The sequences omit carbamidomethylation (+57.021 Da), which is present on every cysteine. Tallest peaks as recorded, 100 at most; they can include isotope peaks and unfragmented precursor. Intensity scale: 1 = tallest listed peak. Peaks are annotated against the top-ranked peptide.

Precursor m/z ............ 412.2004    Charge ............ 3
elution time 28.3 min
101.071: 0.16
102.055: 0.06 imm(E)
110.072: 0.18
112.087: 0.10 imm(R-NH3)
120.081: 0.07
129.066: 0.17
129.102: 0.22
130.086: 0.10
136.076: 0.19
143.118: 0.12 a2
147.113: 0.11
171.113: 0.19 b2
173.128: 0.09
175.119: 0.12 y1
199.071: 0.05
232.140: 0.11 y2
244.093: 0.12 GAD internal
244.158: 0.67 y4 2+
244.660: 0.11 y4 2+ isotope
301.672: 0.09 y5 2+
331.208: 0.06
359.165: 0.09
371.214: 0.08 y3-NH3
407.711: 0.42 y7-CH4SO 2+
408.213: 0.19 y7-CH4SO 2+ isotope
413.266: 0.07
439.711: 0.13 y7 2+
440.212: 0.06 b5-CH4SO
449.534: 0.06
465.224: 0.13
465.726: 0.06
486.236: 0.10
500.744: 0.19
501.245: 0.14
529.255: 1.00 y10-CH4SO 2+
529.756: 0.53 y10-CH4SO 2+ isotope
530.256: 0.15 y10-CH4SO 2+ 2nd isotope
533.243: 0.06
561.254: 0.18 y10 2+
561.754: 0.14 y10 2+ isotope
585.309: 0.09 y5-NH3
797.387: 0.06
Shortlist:
* LGADM[+15.9949]EDVRGR [0.99]
PTMs: oxidation on M5 | Molecular formula: C48H83N17O19S | Theoretical neutral mass: 1233.5772 Da | Precursor error: +1.8 ppm | Explained intensity: 67% | Bond coverage: 7 of 10 | Protein match: Apolipoprotein E (APOE, F6VBP9) | Residues: 119-129 | Species: Equus caballus | Neutral mass: 1233.579 Da | Stretches of unproven order: A3-D4, M5-E6, V8-R9

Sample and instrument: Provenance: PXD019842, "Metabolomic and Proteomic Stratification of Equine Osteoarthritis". Species of origin: Equus caballus. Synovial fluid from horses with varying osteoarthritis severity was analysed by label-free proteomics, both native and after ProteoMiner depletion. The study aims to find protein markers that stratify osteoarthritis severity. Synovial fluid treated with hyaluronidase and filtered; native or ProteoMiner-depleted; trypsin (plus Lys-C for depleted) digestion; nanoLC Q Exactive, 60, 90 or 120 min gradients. The sample: material: synovial fluid; extract: ProteoMiner depleted. The protease used was trypsin. MS instrument: Q Exactive.